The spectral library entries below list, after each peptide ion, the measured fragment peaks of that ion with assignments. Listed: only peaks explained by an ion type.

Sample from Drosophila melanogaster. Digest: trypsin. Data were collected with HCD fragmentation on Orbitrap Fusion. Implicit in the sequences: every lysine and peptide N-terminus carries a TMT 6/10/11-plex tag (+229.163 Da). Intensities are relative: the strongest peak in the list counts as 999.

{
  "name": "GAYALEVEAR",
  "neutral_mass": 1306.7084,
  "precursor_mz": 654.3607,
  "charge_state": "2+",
  "MZ": [136.076,158.092,175.119,229.129,230.170,246.156,287.191,330.233,358.228,474.266,493.296,521.291,592.328,705.412,787.431,806.461,834.456,933.522,950.490,1062.561],
  "int": [158,92,332,62,999,254,55,50,111,72,30,78,191,104,21,38,227,50,34,45],
  "assignment": ["Imm-Y","y1-NH3","y1","y2-NH3","whole tag","y2","b1","a2","b2","y4","a3","b3","b4","b5","y7","a6","b6","b7","y8","b8"]
}
Match confidence: 99%

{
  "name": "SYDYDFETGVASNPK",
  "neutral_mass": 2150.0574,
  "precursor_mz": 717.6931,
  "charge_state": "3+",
  "MZ": [120.081,136.076,157.097,159.076,230.170,235.108,237.168,258.144,263.102,277.118,279.097,317.202,376.275,473.328,480.265,570.344,587.371,595.292,674.403,745.440,758.355,873.382,901.531,992.456,1020.451,1121.497,1149.493,1150.496,1250.542,1251.543,1289.551,1290.554,1307.562,1308.565],
  "int": [362,101,19,35,671,29,65,26,18,47,33,60,415,986,59,19,89,386,203,193,139,999,34,52,250,35,122,125,26,38,31,43,90,105],
  "assignment": ["Imm-F","Imm-Y","GV internal","TG internal","whole tag","DF-CO internal","y2++","TGV internal","DF internal","FE internal","YD internal","b1","y1","y2","b2","y3-NH3","y3","b3","y4","y5","b4","b5","y7","a6","b6","a7","b7","b7 isotope","b8","b8 isotope","b9-H2O","b9-H2O isotope","b9","b9 isotope"]
}
Match confidence: 99%

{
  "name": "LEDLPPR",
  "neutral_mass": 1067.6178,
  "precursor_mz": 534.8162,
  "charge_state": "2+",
  "MZ": [158.092,175.119,183.149,211.144,230.170,255.145,272.171,315.259,343.254,351.213,352.197,369.224,444.302,464.297,465.281,472.296,482.308,525.810,587.323,597.335,672.412,700.407,726.378,797.461],
  "int": [27,193,17,29,474,81,43,60,80,12,229,172,21,17,27,92,760,13,999,37,38,343,50,28],
  "assignment": ["y1-NH3","y1","LP-CO internal","LP internal","whole tag","y2-NH3","y2","a1","b1","y3-H2O","y3-NH3","y3","a2","y4-H2O","y4-NH3","b2","y4","parent-H2O++","b3","y5","a4","b4","y6","b5"]
}
Match confidence: 99%

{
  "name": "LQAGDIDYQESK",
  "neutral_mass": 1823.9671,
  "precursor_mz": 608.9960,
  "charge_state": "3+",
  "MZ": [136.076,201.123,229.118,230.113,230.170,232.157,240.098,244.092,251.102,258.108,279.097,292.129,315.259,343.254,344.145,351.702,376.275,443.318,445.296,463.307,471.312,514.354,542.349,574.339,582.345,592.350,599.371,697.371,702.398,703.381,714.398,720.408,799.486,827.482,883.472,924.497,925.483,942.508,981.470,998.498,1077.576,1105.571],
  "int": [563,44,63,15,330,24,17,31,138,28,23,45,55,147,16,90,271,21,15,610,239,33,131,85,19,582,104,32,31,192,999,175,19,116,55,15,13,858,14,25,29,64],
  "assignment": ["Imm-Y","DI-CO internal","DI internal","QE-CO internal","whole tag","y2++","QE-H2O internal","AGD internal","DY-CO internal","QE internal","DY internal","YQ internal","a1","b1","DID internal","y4-H2O++","y1","a2","y2-H2O","y2","b2","a3","b3","y3-H2O","b4-NH3","y3","b4","b5-NH3","y4-H2O","y4-NH3","b5","y4","a6","b6","y5","b7-H2O","b7-NH3","b7","y6-NH3","y6","a8","b8"]
}
Match confidence: 99%

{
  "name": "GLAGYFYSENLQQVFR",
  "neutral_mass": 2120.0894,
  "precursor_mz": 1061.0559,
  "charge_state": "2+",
  "MZ": [120.081,136.076,158.092,175.119,200.139,217.081,226.082,228.134,230.170,242.149,244.093,257.124,259.196,287.191,292.129,305.160,313.113,322.187,331.124,356.193,370.207,372.280,400.275,404.229,421.255,443.317,444.208,471.312,484.250,494.188,528.333,532.287,549.314,663.402,677.374,691.397,790.456,810.470,838.465,887.472,904.499,973.529,1001.528,1033.538,1052.540,1053.042,1070.551,1088.560,1120.571,1121.576,1217.603,1266.617,1283.634,1303.642,1331.644,1332.649,1413.683,1430.704,1444.732,1445.728,1572.786,1593.773,1594.770,1650.789,1651.792,1700.839,1721.825,1722.830,1834.906,1835.912],
  "int": [203,239,121,452,123,73,26,79,792,94,44,101,230,963,46,215,25,158,120,101,25,797,999,44,96,204,79,624,46,67,688,63,144,568,87,830,142,184,743,93,409,89,341,91,64,142,57,182,230,253,165,26,316,25,292,296,26,263,104,127,25,87,118,189,300,23,158,320,27,53],
  "assignment": ["Imm-F","Imm-Y","y1-NH3","y1","NL-CO internal","SE internal","EN-H2O internal","NL internal","whole tag","LQ internal","EN internal","QQ internal","a1","b1","AGY internal","y2-NH3","SEN-H2O internal","y2","SEN internal","NLQ internal","LQQ internal","a2","b2","y3-NH3","y3","a3","SENL internal","b3","NLQQ internal","YSEN internal","b4","y4-NH3","y4","a5","y5","b5","y6","a6","b6","y7-NH3","y7","a7","b7","y8","parent-NH3++","parent-NH3++ isotope","b8-H2O","b8","y9","y9 isotope","b9","y10-NH3","y10","a10","b10","b10 isotope","y11-NH3","y11","b11","b11 isotope","b12","y12","y12 isotope","y13","y13 isotope","b13","y14","y14 isotope","y15","y15 isotope"]
}
Match confidence: 99%

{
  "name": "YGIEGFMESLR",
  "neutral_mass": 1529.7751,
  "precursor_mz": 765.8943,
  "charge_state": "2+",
  "MZ": [120.081,136.076,157.108,158.092,173.128,175.119,199.071,201.123,217.081,230.170,261.090,271.176,288.202,330.111,334.139,336.137,348.122,357.223,358.208,365.238,375.234,393.233,408.158,422.259,450.254,465.179,487.250,504.277,535.343,563.338,618.290,635.317,664.385,692.380,749.402,756.888,782.384,821.397,822.378,839.407,868.475,896.470,950.439,968.449,999.515,1027.510,1081.533,1121.531,1128.557,1138.554,1156.552,1215.590,1225.574,1243.585],
  "int": [321,44,21,137,100,558,27,68,18,999,89,107,85,46,46,21,43,26,87,237,385,264,19,34,337,31,31,55,193,258,35,65,69,305,521,78,42,18,27,496,270,619,38,212,65,236,84,23,71,463,229,53,87,139],
  "assignment": ["Imm-F","Imm-Y","y1-H2O","y1-NH3","SL-CO internal","y1","ES-H2O internal","SL internal","ES internal","whole tag","ME internal","y2-NH3","y2","MES-H2O internal","EGF internal","GFM internal","MES internal","y3-H2O","y3-NH3","a1","y3","b1","FME internal","a2","b2","EGFM internal","y4-NH3","y4","a3","b3","y5-NH3","y5","a4","b4","b5","parent-H2O++","y6","y7-H2O","y7-NH3","y7","a6","b6","y8-H2O","y8","a7","b7","y9","y10-NH3","a8","y10","b8","a9","b9-H2O","b9"]
}
Match confidence: 99%